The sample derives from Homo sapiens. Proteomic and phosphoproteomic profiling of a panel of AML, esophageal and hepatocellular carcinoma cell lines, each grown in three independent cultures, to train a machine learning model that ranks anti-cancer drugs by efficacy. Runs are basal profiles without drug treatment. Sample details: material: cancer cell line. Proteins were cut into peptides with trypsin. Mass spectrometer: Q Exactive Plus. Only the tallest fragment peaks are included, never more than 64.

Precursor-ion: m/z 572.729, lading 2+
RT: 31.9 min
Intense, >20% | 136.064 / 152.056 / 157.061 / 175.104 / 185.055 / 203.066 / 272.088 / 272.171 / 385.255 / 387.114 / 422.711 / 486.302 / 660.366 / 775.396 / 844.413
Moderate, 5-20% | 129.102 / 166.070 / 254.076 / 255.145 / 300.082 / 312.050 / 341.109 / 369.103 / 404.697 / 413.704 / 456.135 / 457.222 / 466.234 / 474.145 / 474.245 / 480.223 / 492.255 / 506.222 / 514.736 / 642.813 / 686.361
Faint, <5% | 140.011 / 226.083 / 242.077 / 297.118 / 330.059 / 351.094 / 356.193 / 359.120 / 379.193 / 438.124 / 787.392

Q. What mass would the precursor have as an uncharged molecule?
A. 1143.443 Da, where the mass equals 2 times (m/z − 1.00728).

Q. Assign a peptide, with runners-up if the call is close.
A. SDS[+79.9663]DSSTLPR
Confidence: 99%

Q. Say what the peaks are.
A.
| m/z | ion |
|---|---|
| 185.055 | b2-H2O |
| 203.066 | b2 |
| 255.145 | y2-NH3 |
| 272.088 | b3-H3PO4 |
| 272.171 | y2 |
| 379.193 | y7-H2O++ |
| 385.255 | y3 |
| 387.114 | b4-H3PO4 |
| 422.711 | y8-H3PO4++ |
| 474.145 | b5-H3PO4 |
| 480.223 | y9-H3PO4++ |
| 486.302 | y4 |
| 660.366 | y6 |
| 775.396 | y7 |
| 844.413 | y8-H3PO4 |